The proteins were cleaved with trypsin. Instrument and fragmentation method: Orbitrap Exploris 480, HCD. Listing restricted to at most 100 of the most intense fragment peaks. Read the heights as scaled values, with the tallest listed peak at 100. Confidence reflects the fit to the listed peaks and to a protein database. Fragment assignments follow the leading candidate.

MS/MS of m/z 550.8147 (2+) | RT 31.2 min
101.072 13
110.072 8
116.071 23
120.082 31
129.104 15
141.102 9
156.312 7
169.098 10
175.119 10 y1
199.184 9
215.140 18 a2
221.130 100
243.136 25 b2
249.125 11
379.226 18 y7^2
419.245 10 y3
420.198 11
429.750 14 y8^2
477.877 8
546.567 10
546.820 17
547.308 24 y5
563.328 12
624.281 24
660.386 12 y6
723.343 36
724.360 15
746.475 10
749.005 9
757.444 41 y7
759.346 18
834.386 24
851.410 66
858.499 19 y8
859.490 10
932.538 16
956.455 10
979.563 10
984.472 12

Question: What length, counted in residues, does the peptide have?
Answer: Its length is 10 residues.

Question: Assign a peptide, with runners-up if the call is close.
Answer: LETPIGALMR
Confidence in the match: 0.99
Also possible: none

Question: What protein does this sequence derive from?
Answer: asparagine synthase (glutamine-hydrolyzing) (asnB, A0A4P6HH42, Solidesulfovibrio carbinolicus), residues 177 to 186.

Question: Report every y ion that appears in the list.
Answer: y1, y3, y5, y6, y7 and y8.